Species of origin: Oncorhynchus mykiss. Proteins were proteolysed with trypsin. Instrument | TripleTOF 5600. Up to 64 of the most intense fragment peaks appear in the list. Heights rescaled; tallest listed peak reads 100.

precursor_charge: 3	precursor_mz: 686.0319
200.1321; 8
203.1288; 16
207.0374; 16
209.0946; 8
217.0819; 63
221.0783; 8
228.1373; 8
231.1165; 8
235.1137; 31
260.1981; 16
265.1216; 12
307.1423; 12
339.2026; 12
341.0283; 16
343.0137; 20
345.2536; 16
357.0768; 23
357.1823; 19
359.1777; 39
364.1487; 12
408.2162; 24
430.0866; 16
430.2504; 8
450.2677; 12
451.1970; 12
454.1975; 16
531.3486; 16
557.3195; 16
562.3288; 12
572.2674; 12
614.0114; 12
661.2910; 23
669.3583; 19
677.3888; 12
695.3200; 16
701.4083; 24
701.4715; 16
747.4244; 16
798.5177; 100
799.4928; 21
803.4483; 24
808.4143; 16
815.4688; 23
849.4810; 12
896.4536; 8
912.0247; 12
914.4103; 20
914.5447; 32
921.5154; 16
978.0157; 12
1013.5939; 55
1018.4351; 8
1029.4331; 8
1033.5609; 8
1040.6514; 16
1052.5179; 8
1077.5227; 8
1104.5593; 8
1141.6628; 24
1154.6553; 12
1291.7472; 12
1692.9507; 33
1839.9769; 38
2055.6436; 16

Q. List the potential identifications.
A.
1. TDFSLNSHNNKPAVLSAIK - firm, 99%

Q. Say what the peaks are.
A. 260.1981 is y2 | 531.3486 is y5 | 798.5177 is y8 | 1040.6514 is y10 | 1291.7472 is y12 | 803.4483 is y15^2 | 1692.9507 is y16 | 1839.9769 is y17 | 614.0114 is y17^3 | 978.0157 is y18^2 | 217.0819 is b2 | 364.1487 is b3 | 661.2910 is b6-17